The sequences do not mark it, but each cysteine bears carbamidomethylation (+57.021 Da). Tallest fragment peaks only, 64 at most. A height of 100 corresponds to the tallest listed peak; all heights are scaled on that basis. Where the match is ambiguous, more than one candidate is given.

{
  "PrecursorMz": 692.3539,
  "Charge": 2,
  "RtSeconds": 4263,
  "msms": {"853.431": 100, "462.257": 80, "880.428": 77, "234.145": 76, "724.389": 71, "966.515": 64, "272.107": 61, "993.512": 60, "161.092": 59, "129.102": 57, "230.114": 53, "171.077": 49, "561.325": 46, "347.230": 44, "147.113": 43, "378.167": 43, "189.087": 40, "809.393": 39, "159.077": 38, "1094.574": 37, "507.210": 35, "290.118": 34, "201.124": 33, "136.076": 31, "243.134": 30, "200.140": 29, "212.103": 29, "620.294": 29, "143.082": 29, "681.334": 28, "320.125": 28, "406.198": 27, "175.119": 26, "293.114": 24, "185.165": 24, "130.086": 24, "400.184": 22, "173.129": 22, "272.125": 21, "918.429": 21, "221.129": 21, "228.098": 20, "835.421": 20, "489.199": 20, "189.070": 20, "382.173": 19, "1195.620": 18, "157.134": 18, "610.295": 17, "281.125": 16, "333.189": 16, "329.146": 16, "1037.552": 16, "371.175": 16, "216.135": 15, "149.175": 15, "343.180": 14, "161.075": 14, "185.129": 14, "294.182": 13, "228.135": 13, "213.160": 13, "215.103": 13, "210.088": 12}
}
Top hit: TSTGAIEYVDISK - 99%
Molecular formula: C60H98N14O23; Calculated monoisotopic mass: 1382.6929 Da; Intensity explained: 64%; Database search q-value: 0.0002; Protein: RNA methyltransferase, TrmH family, group 3 (trmH, D5REJ5); Protein positions: 134-146; Organism: Fusobacterium nucleatum; Order taken from the database: T1-S2
Fragment matches: 853.431 (y(7)), 462.257 (y(4)), 234.145 (y(2)), 724.389 (y(6)), 966.515 (y(8)), 161.092 (a(2)), 129.102 (y(1)-H2O), 230.114 (TGA internal), 171.077 (b(2)-H2O), 561.325 (y(5)), 347.230 (y(3)), 147.113 (y(1)), 378.167 (YVD internal), 189.087 (b(2)), 159.077 (TG internal), 1094.574 (y(10)), 507.210 (EYVD internal), 201.124 (IS internal), 136.076 (imm Y), 243.134 (IE internal), 212.103 (TGA-H2O internal), 406.198 (IEY internal), 293.114 (EY internal), 130.086 (y(1)-NH3), 400.184 (b(5)-H2O), 173.129 (IS-CO internal), 272.125 (b(3)-H2O), 835.421 (y(7)-H2O), 1195.620 (y(11)), 157.134 (AI-CO internal), 329.146 (b(4)-H2O), 1037.552 (y(9)), 216.135 (y(2)-H2O), 185.129 (AI internal), 215.103 (VD internal)
Another precursor seems to contribute: GMTVLAQAYNGTR (2+, m/z 691.35): 175.119 (y(1)), 189.070 (b(2)), 290.118 (b(3)), 333.189 (y(3)), 610.295 (y(5)), 681.334 (y(6)), 809.393 (y(7)), 880.428 (y(8)), 993.512 (y(9))

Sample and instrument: Derived from Fusobacterium nucleatum subsp. nucleatum ATCC 23726. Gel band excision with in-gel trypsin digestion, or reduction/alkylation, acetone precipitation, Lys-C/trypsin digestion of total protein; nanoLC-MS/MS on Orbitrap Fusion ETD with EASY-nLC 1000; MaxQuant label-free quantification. The sample: strain: ATCC 23726; material: cells; genome: NZ_CP028109.1. Proteins were proteolysed with trypsin. Precursors were fragmented using HCD; instrument: Orbitrap Fusion.